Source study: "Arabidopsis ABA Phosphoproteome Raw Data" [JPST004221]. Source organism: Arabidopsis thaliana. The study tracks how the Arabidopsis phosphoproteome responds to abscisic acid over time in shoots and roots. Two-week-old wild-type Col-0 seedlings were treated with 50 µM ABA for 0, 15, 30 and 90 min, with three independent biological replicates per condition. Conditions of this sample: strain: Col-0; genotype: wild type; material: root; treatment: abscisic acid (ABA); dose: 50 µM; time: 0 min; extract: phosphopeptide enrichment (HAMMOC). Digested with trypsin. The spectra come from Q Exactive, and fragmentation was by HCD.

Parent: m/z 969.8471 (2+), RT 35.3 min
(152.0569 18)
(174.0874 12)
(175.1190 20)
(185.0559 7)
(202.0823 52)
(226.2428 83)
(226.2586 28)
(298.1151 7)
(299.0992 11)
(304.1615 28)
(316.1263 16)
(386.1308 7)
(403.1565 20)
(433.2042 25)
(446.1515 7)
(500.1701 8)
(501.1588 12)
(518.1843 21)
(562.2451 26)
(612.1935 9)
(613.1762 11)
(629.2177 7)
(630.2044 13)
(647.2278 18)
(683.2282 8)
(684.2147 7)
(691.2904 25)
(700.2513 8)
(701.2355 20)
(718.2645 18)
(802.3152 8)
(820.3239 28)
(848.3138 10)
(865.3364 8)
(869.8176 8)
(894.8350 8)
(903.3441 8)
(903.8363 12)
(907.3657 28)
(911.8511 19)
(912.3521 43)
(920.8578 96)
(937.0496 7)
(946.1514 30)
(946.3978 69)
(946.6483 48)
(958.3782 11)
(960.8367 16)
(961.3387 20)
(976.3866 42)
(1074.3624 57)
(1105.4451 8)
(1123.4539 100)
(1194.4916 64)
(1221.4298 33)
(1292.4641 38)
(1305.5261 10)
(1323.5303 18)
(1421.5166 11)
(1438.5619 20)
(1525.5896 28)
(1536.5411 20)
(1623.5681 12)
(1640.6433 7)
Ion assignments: 175.1190: y1+, 304.1615: y2+, 433.2042: y3+, 562.2451: y4+, 691.2904: y5+, 820.3239: y6+, 907.3657: y7+, 1074.3624: y8+, 1221.4298: y9+, 1292.4641: y10+, 1421.5166: y11+, 1536.5411: y12+, 1623.5681: y13+, 202.0823: b2+, 316.1263: b3+, 403.1565: b4+, 518.1843: b5+, 647.2278: b6+, 718.2645: b7+, 865.3364: b8+, 802.3152: y6-H2O+, 976.3866: y8-H3PO4+, 1123.4539: y9-H3PO4+, 1194.4916: y10-H3PO4+, 1323.5303: y11-H3PO4+, 1438.5619: y12-H3PO4+, 1525.5896: y13-H3PO4+, 185.0559: b2-NH3+, 298.1151: b3-H2O+, 299.0992: b3-NH3+, 386.1308: b4-NH3+, 500.1701: b5-H2O+, 501.1588: b5-NH3+, 629.2177: b6-H2O+, 630.2044: b6-NH3+, 700.2513: b7-H2O+, 701.2355: b7-NH3+, 848.3138: b8-NH3+, 174.0874: a2+, 920.8578: parent-H3PO4++, 960.8367: parent-H2O++, 961.3387: parent-NH3++, 446.1515: internal NSDE
Leading candidate: NSNSDEAFS(+79.97)SEEEEER (prob. 0.70) or NSNSDEAFSS(+79.97)EEEEER (prob. 0.25)
Positional isomers that this scan does not fully resolve.
Precursor neutral mass: 1937.680 Da